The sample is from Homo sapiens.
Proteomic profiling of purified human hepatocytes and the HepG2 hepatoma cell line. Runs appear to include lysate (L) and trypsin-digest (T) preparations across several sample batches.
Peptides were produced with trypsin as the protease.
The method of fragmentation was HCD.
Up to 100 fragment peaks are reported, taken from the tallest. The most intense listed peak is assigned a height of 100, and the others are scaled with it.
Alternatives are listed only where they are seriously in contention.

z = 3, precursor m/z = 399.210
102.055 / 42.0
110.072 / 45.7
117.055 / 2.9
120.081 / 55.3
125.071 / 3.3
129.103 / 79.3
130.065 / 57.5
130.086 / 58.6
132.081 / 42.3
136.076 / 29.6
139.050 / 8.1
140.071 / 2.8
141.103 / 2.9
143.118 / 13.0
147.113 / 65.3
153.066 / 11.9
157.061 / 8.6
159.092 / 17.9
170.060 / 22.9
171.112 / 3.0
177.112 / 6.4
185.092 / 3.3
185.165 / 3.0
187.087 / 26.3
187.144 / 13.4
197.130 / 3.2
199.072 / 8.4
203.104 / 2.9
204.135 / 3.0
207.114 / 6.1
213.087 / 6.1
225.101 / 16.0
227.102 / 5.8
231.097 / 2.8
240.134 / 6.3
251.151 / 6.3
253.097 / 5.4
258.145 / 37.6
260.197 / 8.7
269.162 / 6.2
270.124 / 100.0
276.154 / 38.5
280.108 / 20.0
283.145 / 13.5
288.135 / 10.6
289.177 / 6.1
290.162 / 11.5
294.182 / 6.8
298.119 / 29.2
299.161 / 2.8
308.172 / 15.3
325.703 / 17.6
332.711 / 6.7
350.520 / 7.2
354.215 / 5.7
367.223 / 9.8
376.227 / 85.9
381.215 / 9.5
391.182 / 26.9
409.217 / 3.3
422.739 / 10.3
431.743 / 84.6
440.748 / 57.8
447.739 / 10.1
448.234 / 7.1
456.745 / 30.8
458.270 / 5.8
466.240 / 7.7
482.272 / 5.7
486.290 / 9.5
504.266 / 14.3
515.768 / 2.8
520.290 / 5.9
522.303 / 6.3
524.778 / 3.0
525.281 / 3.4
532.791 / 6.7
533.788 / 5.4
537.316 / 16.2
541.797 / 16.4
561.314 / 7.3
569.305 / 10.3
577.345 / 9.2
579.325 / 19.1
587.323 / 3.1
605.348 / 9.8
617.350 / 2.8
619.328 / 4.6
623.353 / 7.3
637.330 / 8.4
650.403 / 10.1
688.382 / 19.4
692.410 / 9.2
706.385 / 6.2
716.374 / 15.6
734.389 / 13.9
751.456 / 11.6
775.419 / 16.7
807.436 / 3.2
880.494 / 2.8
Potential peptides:
1. EWETIRSFK (prob. 0.99)
Mods: none; Molecular formula: C55H82N14O16; Theoretical neutral mass: 1194.6033 Da; Intensity explained: 41%; Precursor neutral mass: 1194.608 Da
Assigned peaks: a1 at 102.055, Imm-F at 120.081, y1-H2O at 129.103, y1-NH3 at 130.086, y1 at 147.113, Imm-W at 159.092, y4²⁺ at 269.162, a2 at 288.135, y2 at 294.182, b2-H2O at 298.119, y5²⁺ at 325.703, y6-H2O²⁺ at 367.223, y6²⁺ at 376.227, y3 at 381.215, y7-H2O²⁺ at 431.743, y7²⁺ at 440.748, int(TIRS) at 458.270, y4-NH3 at 520.290, y8-H2O²⁺ at 524.778, y8-NH3²⁺ at 525.281, y8²⁺ at 533.788, y4 at 537.316, y5 at 650.403, y7 at 880.494